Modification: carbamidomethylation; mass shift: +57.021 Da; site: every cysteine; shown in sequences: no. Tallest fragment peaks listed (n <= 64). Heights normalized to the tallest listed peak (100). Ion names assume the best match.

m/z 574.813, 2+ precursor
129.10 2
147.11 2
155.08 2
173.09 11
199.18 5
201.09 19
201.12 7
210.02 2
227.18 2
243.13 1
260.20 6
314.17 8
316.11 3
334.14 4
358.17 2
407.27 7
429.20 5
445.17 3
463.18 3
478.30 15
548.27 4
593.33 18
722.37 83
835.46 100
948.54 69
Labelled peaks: 147.11 = y1, 260.20 = y2, 407.27 = y3, 478.30 = y4, 593.33 = y5, 722.37 = y6, 835.46 = y7, 948.54 = y8, 201.09 = b2, 314.17 = b3, 129.10 = y1-H2O, 173.09 = a2, 199.18 = internal-LL-CO, 227.18 = internal-LL, 243.13 = internal-EL, 316.11 = internal-EDA, 334.14 = internal-DAF, 429.20 = internal-LEDA, 463.18 = internal-EDAF
Peptide call: AELLEDAFLK (near certain)
PTMs: none; Elemental formula: C53H85N11O17; Calculated monoisotopic mass: 1147.6125 Da; Backbone bonds with an ion: 8 of 9; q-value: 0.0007; Protein's organism: Homo sapiens; Peptide ends: one end was not made by the enzyme; Residues the ladder does not order: A1-E2

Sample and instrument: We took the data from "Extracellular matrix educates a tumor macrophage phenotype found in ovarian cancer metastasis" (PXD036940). The sample was obtained from Homo sapiens. Conditions of this sample: clinical group: ovarian cancer metastasis; extract: ECM enrichment, urea solubilization, trypsin digest. Protein digestion was performed with trypsin. Measured on Q Exactive.